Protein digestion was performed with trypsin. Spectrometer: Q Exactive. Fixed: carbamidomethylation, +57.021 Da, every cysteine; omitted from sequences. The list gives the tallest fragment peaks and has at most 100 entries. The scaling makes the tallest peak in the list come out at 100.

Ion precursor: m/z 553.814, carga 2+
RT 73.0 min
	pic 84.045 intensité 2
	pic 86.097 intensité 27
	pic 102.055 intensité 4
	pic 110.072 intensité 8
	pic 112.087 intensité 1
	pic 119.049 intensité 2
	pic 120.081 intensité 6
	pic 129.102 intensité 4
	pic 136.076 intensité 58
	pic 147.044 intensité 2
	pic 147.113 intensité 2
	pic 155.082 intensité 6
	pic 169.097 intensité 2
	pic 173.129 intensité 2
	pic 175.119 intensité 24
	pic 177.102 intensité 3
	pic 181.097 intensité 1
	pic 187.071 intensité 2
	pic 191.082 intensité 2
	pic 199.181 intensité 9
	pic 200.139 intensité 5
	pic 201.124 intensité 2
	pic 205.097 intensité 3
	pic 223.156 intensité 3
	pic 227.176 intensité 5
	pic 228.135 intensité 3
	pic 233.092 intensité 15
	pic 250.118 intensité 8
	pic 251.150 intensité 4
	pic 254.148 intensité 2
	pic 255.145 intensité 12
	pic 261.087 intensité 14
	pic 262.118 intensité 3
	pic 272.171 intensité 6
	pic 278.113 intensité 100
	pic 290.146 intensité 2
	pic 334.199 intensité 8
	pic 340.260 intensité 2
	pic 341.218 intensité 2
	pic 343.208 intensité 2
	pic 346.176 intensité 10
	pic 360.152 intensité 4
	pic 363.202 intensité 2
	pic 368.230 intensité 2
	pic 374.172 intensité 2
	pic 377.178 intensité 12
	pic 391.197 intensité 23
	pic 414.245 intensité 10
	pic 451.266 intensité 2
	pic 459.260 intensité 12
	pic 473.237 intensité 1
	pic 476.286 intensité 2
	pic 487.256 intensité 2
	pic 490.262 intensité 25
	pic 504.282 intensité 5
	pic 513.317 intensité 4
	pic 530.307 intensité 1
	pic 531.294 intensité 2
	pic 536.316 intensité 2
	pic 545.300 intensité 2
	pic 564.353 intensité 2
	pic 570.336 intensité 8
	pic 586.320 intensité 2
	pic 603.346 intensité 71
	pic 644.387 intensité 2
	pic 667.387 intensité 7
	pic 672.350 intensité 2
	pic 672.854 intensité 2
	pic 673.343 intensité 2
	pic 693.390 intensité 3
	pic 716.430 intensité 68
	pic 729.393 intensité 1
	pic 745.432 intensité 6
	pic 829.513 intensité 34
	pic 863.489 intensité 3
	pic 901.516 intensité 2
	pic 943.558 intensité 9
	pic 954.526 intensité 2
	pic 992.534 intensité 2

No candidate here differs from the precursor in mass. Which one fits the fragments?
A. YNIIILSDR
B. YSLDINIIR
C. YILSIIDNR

It's A: YNIIILSDR. Compare the matched b and y ions: 11 for A, 2 for B and 2 for C.

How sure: confident
Fragment assignments:
- imm L/I, 86.10
- imm R-NH3, 112.09
- imm Y, 136.08
- internal LS-CO, 173.13
- y1+, 175.12
- internal II-CO, 199.18
- internal NI-CO, 200.14
- internal LS, 201.12
- internal II, 227.18
- internal NI, 228.14
- a2+, 250.12
- b2-NH3+, 261.09
- b2+, 278.11
- y2+, 290.15
- internal III, 340.26
- internal NII, 341.22
- y3-NH3+, 360.15
- a3+, 363.20
- b3-NH3+, 374.17
- y3+, 377.18
- b3+, 391.20
- y4-NH3+, 473.24
- a4+, 476.29
- b4-NH3+, 487.26
- y4+, 490.26
- b4+, 504.28
- parent-NH3++, 545.30
- y5-NH3+, 586.32
- y5+, 603.35
- y6+, 716.43
- y7+, 829.51
- y8+, 943.56